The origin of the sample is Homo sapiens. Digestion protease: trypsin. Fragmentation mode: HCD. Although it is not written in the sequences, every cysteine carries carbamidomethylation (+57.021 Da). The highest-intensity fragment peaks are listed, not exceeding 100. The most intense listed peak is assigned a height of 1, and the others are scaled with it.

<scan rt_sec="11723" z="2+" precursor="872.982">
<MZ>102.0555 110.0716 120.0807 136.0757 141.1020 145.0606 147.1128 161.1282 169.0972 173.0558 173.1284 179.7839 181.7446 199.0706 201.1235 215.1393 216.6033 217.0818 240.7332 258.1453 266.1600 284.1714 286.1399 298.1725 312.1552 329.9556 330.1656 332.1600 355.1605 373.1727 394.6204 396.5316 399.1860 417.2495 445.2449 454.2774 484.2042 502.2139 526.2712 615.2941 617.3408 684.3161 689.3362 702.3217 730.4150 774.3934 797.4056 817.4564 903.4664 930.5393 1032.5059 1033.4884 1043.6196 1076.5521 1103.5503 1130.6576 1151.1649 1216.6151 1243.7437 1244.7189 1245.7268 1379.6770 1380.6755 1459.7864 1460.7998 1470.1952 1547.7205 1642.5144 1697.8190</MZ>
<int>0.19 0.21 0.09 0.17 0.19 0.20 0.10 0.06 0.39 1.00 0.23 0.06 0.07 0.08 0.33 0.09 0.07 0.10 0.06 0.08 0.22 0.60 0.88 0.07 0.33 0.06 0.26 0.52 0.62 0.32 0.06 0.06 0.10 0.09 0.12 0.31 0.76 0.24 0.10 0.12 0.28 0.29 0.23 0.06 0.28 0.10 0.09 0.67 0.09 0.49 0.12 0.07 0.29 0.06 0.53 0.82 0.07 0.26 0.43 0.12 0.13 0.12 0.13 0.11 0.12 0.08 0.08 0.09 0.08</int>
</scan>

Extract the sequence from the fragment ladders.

At charge 2+, a precursor m/z of 872.982 gives a neutral mass of 1743.949 Da.

y ladder as read from the C-terminus, with water plus a proton (19.018) as the base:
y1 147.1128: +128.0950 = K
y2 284.1714: +137.0586 = H
y4 454.2774: +170.1060 = possibly A + V, or G + L/I
y5 617.3408: +163.0634 = Y
y7 817.4564: +200.1156 = possibly L/I + S, or T + V
y8 930.5393: +113.0829 = L/I
y9 1043.6196: +113.0803 = L/I
y10 1130.6576: +87.0380 = S
y11 1243.7437: +113.0861 = L/I
Difference between MH+ and the last y ion: 501.21 = a gap, not read here

Beginning at a proton (1.007), read the b ions from the N-terminus:
b(n) 173.0558: +172.0485 = possibly D + G
b(n) 286.1399: +113.0841 = L/I
b(n) 373.1727: +87.0328 = S
b(n) 502.2139: +129.0412 = E
b(n) 615.2941: +113.0802 = L/I

Sequence with mass gaps: [gap 172.0485]LSELSLL[gap 200.1156]Y[gap 170.1060]HK. Read L as L or I.

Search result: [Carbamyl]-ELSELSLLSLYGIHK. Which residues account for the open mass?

Gap 172.0485 -> [Carbamyl]-E (172.048)
Gap 200.1156 -> SL (200.116)
Gap 170.1060 -> GI (170.106)
Total: 1743.941 Da calculated, 1743.949 Da from the precursor.

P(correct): 99%
Labelled peaks:
ion	m/z
y_1 +K	147.11
y_2 +H	284.17
y_4 +GI	454.28
y_5 +Y	617.34
y_7 +SL	817.46
y_8 +L	930.54
y_9 +L	1043.62
y_10 +S	1130.66
y_11 +L	1243.74
b_1 +[Carbamyl]-E	173.06
b_2 +L	286.14
b_3 +S	373.17
b_4 +E	502.21
b_5 +L	615.29
y_2-H2O	266.16
b_3-H2O	355.16
b_4-H2O	484.20
b_6-H2O	684.32
b_7-H2O	797.41
a_1	145.06
a_2	258.15
internal-LS-CO	173.13
internal-SE-H2O	199.07
internal-LS	201.12
internal-SE	217.08
internal-LSE-H2O	312.16
internal-LSE	330.17
imm(E)	102.06
imm(H)	110.07
imm(Y)	136.08